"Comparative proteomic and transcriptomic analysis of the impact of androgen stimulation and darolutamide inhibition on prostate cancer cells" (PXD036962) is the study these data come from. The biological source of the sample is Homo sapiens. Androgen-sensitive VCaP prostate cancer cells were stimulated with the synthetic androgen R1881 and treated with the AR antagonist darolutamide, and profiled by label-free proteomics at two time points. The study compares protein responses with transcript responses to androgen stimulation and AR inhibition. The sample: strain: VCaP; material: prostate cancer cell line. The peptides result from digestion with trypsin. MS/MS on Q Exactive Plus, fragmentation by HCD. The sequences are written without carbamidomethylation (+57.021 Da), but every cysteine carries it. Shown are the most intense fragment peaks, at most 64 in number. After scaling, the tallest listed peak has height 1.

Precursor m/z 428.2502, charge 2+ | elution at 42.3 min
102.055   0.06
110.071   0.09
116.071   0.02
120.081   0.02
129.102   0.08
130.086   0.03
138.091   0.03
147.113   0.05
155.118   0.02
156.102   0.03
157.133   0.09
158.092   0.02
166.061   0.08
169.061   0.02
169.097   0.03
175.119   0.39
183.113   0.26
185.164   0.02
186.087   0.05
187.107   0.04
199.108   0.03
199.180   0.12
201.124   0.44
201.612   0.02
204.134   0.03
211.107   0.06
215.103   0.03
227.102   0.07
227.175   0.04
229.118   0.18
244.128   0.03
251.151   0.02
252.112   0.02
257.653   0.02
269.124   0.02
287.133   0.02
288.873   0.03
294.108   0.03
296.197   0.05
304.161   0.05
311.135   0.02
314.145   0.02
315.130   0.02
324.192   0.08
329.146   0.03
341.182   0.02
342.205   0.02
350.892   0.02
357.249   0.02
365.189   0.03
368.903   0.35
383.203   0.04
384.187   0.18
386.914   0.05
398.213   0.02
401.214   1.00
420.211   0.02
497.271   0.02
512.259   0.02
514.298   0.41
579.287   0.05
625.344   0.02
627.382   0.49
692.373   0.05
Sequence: EVIIPER
How sure: 85%
Next best: EVILPER (15%)
Calculated monoisotopic mass: 854.4862 Da
Explained intensity: 65%
Cleavages seen: 5 of 6
Order taken from the database: E1-V2
Marked peaks (best match):
a1 102.055
y1-NH3 158.092
y1 175.119
int PE-CO 199.108
int II-CO 199.180
a2 201.124
b2-H2O 211.107
int PE 227.102
int II 227.175
b2 229.118
y4 2+ 257.653
y2-NH3 287.133
y2 304.161
b3-H2O 324.192
b3 342.205
y3-H2O 383.203
y3-NH3 384.187
y3 401.214
y4-NH3 497.271
y4 514.298
y5 627.382